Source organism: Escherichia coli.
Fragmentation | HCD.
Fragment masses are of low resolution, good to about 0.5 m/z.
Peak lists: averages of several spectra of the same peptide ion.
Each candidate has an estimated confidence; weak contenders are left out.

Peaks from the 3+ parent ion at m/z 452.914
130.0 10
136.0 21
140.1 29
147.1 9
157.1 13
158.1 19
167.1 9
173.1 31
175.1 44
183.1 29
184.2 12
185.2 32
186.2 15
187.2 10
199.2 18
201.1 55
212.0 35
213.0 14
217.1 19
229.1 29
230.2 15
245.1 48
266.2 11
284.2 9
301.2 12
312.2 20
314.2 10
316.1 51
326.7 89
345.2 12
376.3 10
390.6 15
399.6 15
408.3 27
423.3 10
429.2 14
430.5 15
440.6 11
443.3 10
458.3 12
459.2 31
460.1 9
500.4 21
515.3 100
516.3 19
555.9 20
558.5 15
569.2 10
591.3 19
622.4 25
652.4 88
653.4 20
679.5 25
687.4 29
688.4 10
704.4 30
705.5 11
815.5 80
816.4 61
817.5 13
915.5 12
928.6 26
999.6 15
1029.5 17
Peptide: LDEALYHGAVLR
Confidence: 99%
Not ruled out: -
Modifications: none; Chemical formula: C61H97N17O18; Calculated mass: 1355.7197 Da; Explained intensity: 46%; Cleavages seen: 9 of 11; Source protein: Cation efflux system protein CusA (cusA, P38054); Location: 969-980
Fragment annotation:
175.1,y(1)
458.3,y(4)
515.3,y(5)
652.4,y(6)
326.7,y(6)(2+)
815.5,y(7)
408.3,y(7)(2+)
928.6,y(8)
999.6,y(9)
500.4,y(9)(2+)
622.4,y(11)(2+)
229.1,b(2)
429.2,b(4)
157.1,y(1)-H2O
158.1,y(1)-NH3
201.1,a(2)
136.0,Imm-Y
516.3,y(5) isotope
653.4,y(6) isotope